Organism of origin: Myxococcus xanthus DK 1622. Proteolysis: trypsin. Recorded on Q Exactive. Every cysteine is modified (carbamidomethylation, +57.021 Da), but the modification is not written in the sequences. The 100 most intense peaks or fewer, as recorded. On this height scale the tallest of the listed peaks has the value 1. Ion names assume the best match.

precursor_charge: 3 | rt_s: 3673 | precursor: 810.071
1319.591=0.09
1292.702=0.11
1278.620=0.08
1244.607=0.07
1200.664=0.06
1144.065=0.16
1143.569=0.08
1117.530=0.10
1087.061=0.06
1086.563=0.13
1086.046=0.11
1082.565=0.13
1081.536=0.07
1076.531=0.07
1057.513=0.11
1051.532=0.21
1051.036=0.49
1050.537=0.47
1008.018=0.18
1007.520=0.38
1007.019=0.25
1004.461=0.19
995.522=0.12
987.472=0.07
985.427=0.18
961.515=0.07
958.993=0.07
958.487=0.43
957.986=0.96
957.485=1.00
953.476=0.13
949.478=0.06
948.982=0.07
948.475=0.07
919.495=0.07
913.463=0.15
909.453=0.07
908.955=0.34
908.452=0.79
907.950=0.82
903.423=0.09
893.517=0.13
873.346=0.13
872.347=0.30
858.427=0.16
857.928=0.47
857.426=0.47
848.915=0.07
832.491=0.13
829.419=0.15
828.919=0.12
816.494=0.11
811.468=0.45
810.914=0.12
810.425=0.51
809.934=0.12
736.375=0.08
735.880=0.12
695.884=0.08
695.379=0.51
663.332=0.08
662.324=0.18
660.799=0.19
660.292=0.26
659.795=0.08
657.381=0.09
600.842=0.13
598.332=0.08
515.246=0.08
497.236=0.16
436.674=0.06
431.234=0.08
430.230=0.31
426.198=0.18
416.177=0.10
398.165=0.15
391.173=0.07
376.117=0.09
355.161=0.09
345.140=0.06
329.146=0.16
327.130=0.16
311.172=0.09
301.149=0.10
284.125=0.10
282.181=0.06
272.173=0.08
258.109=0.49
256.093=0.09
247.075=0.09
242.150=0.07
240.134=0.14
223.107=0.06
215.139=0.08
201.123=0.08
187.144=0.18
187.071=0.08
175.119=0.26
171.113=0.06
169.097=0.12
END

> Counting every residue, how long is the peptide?
A total of 23 residues.

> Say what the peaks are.
175.119 → y1
240.134 → int PAA
242.150 → int AAV
258.109 → b3
301.149 → a4
329.146 → b4
345.140 → int ADAS
398.165 → b5-H2O
416.177 → b5
497.236 → b6-H2O
515.246 → b6
735.880 → y13^2+
736.375 → y13^2+ isotope
828.919 → y14^2+
829.419 → y14^2+ isotope
848.915 → y15-NH3^2+
857.426 → y15^2+
857.928 → y15^2+ isotope
858.427 → y15^2+ 2nd isotope
907.950 → y16^2+
908.452 → y16^2+ isotope
908.955 → y16^2+ 2nd isotope
909.453 → y16^2+ 3rd isotope
948.475 → y17-H2O^2+
948.982 → y17-H2O^2+ isotope
949.478 → y17-H2O^2+ 2nd isotope
957.485 → y17^2+
957.986 → y17^2+ isotope
958.487 → y17^2+ 2nd isotope
958.993 → y17^2+ 3rd isotope
1007.019 → y18^2+
1007.520 → y18^2+ isotope
1008.018 → y18^2+ 2nd isotope
1050.537 → y19^2+
1051.036 → y19^2+ isotope
1051.532 → y19^2+ 2nd isotope
1086.046 → y20^2+
1143.569 → y21^2+
1144.065 → y21^2+ isotope

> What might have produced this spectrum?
{"AADASVVTGWTTHEADRFPAAVR": "99%"}

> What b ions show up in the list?
b3, b4, b5 and b6.

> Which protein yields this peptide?
Imidazole glycerol phosphate synthase subunit HisH (hisH, Q1D4M1), residues 144 to 166.

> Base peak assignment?
The ion at m/z 957.485 is y17^2+, corresponding to the last 17 residues (VTGWTTHEADRFPAAVR), charge 2+.

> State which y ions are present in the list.
y1, y13, y14, y15, y16, y17, y18, y19, y20 and y21.